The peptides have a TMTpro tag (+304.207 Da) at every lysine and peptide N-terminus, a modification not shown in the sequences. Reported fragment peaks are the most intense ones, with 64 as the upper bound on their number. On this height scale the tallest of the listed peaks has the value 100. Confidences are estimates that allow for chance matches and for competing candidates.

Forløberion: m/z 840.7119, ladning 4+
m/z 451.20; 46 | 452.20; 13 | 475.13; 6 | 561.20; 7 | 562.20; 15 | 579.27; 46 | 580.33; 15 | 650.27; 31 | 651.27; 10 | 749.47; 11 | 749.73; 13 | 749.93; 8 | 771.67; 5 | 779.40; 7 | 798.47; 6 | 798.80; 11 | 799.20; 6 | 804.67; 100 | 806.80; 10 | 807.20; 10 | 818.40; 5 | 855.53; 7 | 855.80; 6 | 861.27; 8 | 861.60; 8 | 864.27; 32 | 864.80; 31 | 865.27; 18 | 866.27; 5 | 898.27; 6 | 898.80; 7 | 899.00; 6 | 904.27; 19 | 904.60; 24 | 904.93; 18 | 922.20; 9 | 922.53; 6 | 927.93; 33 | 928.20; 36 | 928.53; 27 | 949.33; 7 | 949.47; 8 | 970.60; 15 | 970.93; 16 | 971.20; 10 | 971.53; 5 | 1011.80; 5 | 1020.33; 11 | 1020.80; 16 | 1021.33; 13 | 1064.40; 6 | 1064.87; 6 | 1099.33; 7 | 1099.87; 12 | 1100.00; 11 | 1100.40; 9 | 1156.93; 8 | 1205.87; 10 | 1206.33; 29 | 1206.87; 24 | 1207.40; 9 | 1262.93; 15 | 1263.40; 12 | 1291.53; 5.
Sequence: N(deam)GFIQSLKDDPSQSANVLGEAQK
Conf.: probable
Not ruled out: NGFIQ(deam)SLKDDPSQSANVLGEAQK (outside chance)
Mods: deamidation on N1
Monoisotopic mass: 3358.8190 Da
Precursor mass error: -0.2 ppm
Share of listed intensity explained: 36%
Bonds covered: 12 of 22
Protein match: Immunoglobulin G-binding protein A (spa, P38507)
Location: 62-84
Protein's organism: Staphylococcus aureus
Observed mass: 3358.818 Da
Residues whose order the peaks leave open: N1-K8, P11-Q13, S14-A15
Peak annotations (top candidate): 451.20 y1, 579.27 y2, 650.27 y3, 779.40 y4, 949.47 y6, 475.13 y6++, 749.73 b8++, 806.80 b9++, 864.27 b10++, 1020.80 b13++, 1099.87 b15++, 1156.93 b16++, 1206.33 b17++, 1262.93 b18++, 561.20 y2-H2O, 562.20 y2-NH3, 818.40 y5-H2O, 452.20 y1 13C, 580.33 y2 13C, 651.27 y3 13C

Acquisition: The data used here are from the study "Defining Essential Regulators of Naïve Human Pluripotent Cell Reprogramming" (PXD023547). organism=Homo sapiens. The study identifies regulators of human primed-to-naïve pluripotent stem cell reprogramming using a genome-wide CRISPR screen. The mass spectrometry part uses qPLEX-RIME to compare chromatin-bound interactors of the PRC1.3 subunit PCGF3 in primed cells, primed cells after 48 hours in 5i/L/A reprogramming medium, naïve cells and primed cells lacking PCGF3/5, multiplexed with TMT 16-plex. Conditions of this sample: material: pluripotent stem cell chromatin; extract: anti-PCGF3+5 chromatin immunoprecipitation (RIME). Protease used: trypsin. Precursors were fragmented using CID; instrument: Orbitrap Fusion Lumos. Low-resolution MS/MS; allow 0.5 m/z on fragment masses.